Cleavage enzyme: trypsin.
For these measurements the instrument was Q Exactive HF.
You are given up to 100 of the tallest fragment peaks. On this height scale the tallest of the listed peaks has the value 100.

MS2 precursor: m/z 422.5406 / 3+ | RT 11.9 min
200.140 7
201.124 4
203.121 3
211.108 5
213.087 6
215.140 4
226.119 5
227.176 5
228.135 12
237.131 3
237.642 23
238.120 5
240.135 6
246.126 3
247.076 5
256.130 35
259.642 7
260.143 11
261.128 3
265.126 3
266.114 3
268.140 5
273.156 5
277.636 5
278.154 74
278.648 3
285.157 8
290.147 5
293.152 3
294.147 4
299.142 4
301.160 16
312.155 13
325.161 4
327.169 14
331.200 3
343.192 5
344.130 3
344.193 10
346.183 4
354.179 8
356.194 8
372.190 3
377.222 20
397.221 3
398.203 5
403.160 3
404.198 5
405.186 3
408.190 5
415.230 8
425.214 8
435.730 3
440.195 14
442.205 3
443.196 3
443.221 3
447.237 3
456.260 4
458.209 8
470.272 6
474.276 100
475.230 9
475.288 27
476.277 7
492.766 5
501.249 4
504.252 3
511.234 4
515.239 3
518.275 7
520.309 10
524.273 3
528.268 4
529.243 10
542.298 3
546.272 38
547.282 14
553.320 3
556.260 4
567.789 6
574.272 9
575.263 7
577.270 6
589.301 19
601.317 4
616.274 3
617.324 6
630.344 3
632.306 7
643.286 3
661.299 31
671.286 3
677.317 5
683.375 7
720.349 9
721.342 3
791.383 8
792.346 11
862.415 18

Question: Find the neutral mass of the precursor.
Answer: Evaluating 3 × (m/z − 1.00728) gives 1264.600 Da.

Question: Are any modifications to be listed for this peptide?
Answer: Yes. The peptide carries the following: carbamidomethylation on K3.

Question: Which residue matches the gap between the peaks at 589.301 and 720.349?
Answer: Subtraction gives 131.048, which matches the residue mass of methionine (M) (131.040).

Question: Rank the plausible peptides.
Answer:
1. MSK(+57.02)AAMDPVMK (85%)
2. anything else (15%)

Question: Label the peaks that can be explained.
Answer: {"y2": 278.15, "y3": 377.22, "y4": 474.28, "y4++": 237.64, "y5": 589.30, "y6": 720.35, "y7": 791.38, "y8": 862.42, "y9++": 524.27, "y10++": 567.79, "b3": 404.20, "b4": 475.23, "b4++": 238.12, "b5": 546.27, "b6": 677.32, "b7": 792.35, "y2-H2O": 260.14, "y2-NH3": 261.13, "b4-NH3": 458.21, "b5-H2O": 528.27, "b5-NH3": 529.24, "b5-NH3++": 265.13, "a4": 447.24, "a5": 518.28, "int(DP)": 213.09, "int(MD)": 247.08, "int(SK(+57.02))": 273.16, "int(DPV)": 312.16, "int(MDP)": 344.13, "int(SK(+57.02)A)": 344.19, "int(SK(+57.02)AA)": 415.23, "int(MDPV)": 443.20}

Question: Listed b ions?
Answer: b3, b4, b5, b6 and b7.

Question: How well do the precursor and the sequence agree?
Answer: Using the theoretical m/z of 422.5399, one obtains an error of +1.7 ppm.